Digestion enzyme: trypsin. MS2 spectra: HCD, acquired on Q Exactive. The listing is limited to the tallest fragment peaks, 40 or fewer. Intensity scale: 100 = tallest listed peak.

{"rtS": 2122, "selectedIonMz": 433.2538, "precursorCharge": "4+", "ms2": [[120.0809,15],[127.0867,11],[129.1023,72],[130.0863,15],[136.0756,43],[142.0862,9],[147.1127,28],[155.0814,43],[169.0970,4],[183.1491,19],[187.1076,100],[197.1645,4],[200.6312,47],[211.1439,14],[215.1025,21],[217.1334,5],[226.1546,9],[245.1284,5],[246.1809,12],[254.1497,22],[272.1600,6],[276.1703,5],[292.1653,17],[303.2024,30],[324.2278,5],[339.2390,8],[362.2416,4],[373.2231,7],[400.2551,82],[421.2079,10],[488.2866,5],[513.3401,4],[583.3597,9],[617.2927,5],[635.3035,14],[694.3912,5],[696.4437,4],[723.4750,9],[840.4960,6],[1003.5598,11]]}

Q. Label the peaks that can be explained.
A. 147.1127 (y1 +K), 246.1809 (y2 +V), 303.2024 (y3 +G), 400.2551 (y4 +P), 200.6312 (y4(2+)), 513.3401 (y5 +L), 723.4750 (y7 +PL), 362.2416 (y7(2+)), 215.1025 (b2 +DV), 635.3035 (b5 +YKE), 129.1023 (y1-H2O), 130.0863 (y1-NH3), 617.2927 (b5-H2O), 187.1076 (a2), 127.0867 (internal PG-CO), 155.0814 (internal PG), 183.1491 (internal PL-CO), 211.1439 (internal PL), 217.1334 (internal PF-CO), 226.1546 (internal KP), 245.1284 (internal PF), 254.1497 (internal PGV), 276.1703 (internal FK), 292.1653 (internal YK), 324.2278 (internal PLL), 339.2390 (internal KPL), 373.2231 (internal PFK), 421.2079 (internal YKE), 583.3597 (internal PFKPL), 696.4437 (internal PFKPLL), 120.0809 (imm F), 136.0756 (imm Y)

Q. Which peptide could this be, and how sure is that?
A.
#1 DVYKEPFKPLLPGVK: almost certain, 99%

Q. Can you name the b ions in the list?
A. b2 and b5.

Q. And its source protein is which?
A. Putrescine aminotransferase (Putrescine--2-oxoglutaricacid transaminase) (PATase) (PAT) (COPRO5265_0652, B5Y8A4, Coprothermobacter proteolyticus), residues 152 to 166.

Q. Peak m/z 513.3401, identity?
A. It is y5 at m/z 513.3401: the last 5 residues (LPGVK), charge 1+.

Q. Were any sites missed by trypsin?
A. Cleavage was missed after K4, for a total of 1.